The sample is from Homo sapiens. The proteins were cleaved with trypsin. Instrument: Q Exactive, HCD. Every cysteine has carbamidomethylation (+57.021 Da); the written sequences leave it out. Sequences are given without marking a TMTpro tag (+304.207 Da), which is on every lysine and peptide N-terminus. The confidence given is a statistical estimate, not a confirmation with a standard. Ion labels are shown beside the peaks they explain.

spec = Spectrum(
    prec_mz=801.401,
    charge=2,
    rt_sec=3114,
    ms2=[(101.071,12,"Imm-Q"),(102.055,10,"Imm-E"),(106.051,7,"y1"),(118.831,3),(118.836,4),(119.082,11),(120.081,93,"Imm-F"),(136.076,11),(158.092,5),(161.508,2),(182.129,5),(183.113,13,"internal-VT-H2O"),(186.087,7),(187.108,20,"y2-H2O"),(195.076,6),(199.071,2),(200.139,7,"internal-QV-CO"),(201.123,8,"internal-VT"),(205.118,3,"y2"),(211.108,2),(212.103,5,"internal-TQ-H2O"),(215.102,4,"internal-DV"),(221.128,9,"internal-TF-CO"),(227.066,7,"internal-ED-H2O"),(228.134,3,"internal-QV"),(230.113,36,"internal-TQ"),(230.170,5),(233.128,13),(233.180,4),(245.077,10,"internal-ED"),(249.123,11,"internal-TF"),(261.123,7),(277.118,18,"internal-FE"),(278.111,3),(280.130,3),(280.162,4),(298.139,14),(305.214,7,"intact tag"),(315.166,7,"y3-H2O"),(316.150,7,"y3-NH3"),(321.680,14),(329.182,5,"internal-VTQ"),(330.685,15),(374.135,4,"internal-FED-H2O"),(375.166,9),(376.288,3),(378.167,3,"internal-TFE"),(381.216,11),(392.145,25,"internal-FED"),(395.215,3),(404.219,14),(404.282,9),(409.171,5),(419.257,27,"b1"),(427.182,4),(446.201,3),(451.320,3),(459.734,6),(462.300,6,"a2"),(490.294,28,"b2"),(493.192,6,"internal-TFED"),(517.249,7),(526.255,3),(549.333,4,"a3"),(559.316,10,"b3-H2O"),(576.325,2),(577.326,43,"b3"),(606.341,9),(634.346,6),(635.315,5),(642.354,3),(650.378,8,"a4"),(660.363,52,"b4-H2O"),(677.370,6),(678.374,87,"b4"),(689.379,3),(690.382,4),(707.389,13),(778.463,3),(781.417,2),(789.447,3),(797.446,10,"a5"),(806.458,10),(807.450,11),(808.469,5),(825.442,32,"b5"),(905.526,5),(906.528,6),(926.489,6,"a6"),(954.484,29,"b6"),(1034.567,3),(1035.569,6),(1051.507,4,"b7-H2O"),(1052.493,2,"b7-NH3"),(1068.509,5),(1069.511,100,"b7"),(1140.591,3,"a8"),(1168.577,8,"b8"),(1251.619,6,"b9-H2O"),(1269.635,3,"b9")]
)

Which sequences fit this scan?
NASTFEDVTQVS [firm]

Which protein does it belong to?
Src substrate cortactin (CTTN, Q14247), residues 320 to 331.